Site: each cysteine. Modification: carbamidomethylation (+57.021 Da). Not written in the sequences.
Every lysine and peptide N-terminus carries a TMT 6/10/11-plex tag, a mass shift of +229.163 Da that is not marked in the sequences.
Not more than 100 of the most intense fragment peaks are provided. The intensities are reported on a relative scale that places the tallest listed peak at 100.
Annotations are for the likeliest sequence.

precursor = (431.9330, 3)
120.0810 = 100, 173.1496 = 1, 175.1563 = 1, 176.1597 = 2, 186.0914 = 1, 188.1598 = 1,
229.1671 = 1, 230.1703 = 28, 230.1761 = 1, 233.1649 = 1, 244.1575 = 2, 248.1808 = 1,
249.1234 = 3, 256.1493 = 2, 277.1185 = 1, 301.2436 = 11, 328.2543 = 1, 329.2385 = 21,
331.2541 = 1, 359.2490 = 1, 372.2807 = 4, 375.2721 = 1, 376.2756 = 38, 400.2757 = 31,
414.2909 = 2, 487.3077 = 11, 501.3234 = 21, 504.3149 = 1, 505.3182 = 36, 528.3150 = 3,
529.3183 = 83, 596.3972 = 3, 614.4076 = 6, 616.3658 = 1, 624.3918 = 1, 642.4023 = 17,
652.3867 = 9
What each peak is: 376.2756: y1, 505.3182: y2, 652.3867: y3, 329.2385: b1, 400.2757: b2, 529.3183: b3, 642.4023: b4, 359.2490: y1-17, 487.3077: y2-18, 244.1575: y2-18(2+), 624.3918: b4-18, 301.2436: a1, 372.2807: a2, 501.3234: a3, 614.4076: a4, 249.1234: int. FE-28, 277.1185: int. FE, 120.0810: Imm-F, 230.1703: cleaved tag
Proposed peptides: {"VAELFEK": 0.99}
Modified residues: only the fixed ones
Chemical formula: C55[13C]8H102N10[15N]2O16
Calculated monoisotopic mass: 1292.7746 Da
Precursor mass error: +2.0 ppm
Explained intensity: 94%
Bond coverage: 6 of 6
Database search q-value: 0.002
Measured neutral mass: 1292.777 Da
Stretches of unproven order: none

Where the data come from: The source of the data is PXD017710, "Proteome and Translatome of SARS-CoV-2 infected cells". The sample analysed here came from Homo sapiens. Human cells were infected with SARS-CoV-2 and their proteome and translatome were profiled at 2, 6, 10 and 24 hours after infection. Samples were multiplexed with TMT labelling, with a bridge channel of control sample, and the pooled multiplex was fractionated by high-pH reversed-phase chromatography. Sample conditions: run type: fraction series; material: cells; fraction: 5. The proteins had been digested by trypsin. Mass spectrometer: Q Exactive HF. Fragmentation method: HCD.